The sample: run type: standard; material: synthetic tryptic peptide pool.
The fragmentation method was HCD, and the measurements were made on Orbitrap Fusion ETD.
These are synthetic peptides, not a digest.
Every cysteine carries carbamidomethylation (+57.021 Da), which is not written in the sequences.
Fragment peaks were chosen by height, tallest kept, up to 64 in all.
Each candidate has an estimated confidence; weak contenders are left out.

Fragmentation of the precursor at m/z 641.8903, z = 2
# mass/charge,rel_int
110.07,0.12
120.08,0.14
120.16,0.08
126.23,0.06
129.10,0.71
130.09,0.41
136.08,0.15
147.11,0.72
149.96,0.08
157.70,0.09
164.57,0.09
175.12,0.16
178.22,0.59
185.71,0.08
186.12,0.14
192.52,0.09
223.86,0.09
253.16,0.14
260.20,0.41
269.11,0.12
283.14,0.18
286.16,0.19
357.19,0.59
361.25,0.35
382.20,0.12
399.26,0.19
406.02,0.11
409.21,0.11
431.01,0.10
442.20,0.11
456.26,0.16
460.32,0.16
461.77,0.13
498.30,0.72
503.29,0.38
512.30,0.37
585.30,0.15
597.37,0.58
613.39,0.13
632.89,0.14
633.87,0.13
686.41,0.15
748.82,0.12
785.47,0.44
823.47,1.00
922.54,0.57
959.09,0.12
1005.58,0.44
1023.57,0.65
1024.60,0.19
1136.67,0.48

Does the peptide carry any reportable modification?
No, none to report.

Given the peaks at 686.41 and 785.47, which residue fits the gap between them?
Observed 99.06, residue mass 99.07, matched to valine (V).

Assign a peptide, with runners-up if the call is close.
RLIDVPEVTIK [almost certain]

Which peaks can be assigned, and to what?
y1-H2O at 129.10; y1-NH3 at 130.09; y1 at 147.11; y2 at 260.20; y3 at 361.25; y4 at 460.32; b8 2+ at 461.77; b4 at 498.30; b9-H2O 2+ at 503.29; b9 2+ at 512.30; b5 at 597.37; parent-H2O 2+ at 632.89; y6 at 686.41; y7 at 785.47; b7 at 823.47; b8 at 922.54; b9-H2O at 1005.58; b9 at 1023.57; b10 at 1136.67

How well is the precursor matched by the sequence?
The error is +0.3 ppm relative to the theoretical m/z of 641.8901.

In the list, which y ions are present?
y1, y2, y3, y4, y6 and y7.